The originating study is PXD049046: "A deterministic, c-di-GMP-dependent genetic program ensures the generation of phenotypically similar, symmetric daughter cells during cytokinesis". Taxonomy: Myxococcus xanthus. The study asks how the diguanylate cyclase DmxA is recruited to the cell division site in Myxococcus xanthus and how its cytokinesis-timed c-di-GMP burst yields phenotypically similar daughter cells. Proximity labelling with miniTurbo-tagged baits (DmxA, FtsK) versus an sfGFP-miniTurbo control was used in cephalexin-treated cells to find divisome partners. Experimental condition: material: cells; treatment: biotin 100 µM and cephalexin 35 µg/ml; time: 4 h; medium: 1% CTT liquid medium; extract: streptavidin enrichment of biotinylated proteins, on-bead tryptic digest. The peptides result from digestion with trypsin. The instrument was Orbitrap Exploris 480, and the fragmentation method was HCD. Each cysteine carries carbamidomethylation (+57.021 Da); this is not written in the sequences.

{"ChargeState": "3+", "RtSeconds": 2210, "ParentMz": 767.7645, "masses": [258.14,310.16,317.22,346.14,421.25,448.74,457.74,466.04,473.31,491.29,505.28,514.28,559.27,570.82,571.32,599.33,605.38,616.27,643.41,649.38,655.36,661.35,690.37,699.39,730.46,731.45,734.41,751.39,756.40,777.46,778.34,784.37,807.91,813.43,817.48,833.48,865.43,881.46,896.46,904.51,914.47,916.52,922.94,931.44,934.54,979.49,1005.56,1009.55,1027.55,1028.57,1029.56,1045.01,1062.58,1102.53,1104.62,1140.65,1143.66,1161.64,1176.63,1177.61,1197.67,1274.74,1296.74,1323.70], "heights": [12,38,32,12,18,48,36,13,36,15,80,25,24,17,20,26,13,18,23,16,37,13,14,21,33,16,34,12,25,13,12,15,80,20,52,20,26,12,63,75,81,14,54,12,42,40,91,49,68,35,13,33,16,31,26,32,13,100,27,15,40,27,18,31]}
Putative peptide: HGIYALTGTIIGVTSSSAVGVAVK
Match confidence: 0.99
Elemental formula: C103H173N27O32 | Theoretical neutral mass: 2300.2740 Da | Share of listed intensity explained: 62% | Backbone bonds with an ion: 15 of 23 | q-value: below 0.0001 | Observed mass: 2300.272 Da | Order not fixed by the main ion series: H1-L6, A18-V19, G20-V21, V23-K24
Ions assigned: 317.22 -> y3 | 473.31 -> y5 | 643.41 -> y7 | 730.46 -> y8 | 817.48 -> y9 | 904.51 -> y10 | 1005.56 -> y11 | 1104.62 -> y12 | 1161.64 -> y13 | 1274.74 -> y14 | 655.36 -> b6 | 756.40 -> b7 | 813.43 -> b8 | 914.47 -> b9 | 457.74 -> b9^2 | 1027.55 -> b10 | 514.28 -> b10^2 | 1140.65 -> b11 | 570.82 -> b11^2 | 1197.67 -> b12 | 599.33 -> b12^2 | 1296.74 -> b13 | 699.39 -> b14^2 | 1028.57 -> b22^2 | 896.46 -> b9-H2O | 448.74 -> b9-H2O^2 | 1009.55 -> b10-H2O | 505.28 -> b10-H2O^2 | 258.14 -> int. GVT | 571.32 -> b11^2 isotope
Another precursor seems to contribute: LVFNQTVEALFVR (2+), giving 421.25 -> y3 | 605.38 -> y5 | 833.48 -> y7 | 934.54 -> y8 | 1176.63 -> y10